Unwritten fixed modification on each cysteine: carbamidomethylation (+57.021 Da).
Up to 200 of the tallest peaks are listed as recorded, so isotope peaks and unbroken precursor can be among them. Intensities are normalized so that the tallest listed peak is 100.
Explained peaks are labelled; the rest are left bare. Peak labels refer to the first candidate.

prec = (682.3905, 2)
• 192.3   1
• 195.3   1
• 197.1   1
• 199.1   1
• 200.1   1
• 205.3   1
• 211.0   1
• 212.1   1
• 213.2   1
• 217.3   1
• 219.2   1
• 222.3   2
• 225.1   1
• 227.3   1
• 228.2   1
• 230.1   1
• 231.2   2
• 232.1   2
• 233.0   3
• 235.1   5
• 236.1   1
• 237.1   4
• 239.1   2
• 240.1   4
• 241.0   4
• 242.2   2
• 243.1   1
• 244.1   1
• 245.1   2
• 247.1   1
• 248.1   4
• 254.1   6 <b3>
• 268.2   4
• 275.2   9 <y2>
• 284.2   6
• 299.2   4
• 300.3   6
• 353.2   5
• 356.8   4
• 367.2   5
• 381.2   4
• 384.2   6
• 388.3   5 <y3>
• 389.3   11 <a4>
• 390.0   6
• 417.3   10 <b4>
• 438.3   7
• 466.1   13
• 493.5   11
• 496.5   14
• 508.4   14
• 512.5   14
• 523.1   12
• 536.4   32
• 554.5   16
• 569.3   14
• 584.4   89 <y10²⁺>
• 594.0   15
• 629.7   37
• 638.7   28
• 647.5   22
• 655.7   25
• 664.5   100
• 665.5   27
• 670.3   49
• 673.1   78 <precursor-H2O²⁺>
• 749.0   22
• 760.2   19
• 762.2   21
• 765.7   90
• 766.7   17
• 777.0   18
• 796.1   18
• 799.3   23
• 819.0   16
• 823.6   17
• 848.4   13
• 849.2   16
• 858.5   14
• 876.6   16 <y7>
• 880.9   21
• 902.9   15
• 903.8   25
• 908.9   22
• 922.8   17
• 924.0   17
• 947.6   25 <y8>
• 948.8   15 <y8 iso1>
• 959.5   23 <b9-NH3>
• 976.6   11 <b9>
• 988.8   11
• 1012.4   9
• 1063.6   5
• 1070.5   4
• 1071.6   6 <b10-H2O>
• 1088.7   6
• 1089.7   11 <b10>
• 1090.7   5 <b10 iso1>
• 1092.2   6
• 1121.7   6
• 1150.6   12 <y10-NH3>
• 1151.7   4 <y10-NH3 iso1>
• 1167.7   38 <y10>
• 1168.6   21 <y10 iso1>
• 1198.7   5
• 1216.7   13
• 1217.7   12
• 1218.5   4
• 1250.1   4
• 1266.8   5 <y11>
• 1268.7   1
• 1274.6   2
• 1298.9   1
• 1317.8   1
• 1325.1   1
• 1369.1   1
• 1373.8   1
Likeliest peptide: PVGYANNFLLKK
Confidence in the match: 99%
Lower-ranked matches: nothing close
PTMs: none; Chemical formula: C65H102N16O16; Mass error: +0.3 ppm; Explained intensity: 27%; Bond coverage: 7 of 11; Organism: Staphylococcus aureus; Measured neutral mass: 1362.766 Da; Specificity: one end was not made by the enzyme; Residues the ladder does not order: N6-L9

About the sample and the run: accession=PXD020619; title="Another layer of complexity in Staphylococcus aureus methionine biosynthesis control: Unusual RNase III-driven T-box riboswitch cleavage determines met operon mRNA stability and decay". Taxonomy: Staphylococcus aureus subsp. aureus str. Newman. Recorded for this sample: strain: Newman; material: cells; medium: chemically defined medium without methionine; treatment: methionine addition after methionine deprivation; dose: 10 mM methionine. Proteolysis was carried out with trypsin. Fragment tolerance: 0.5 m/z.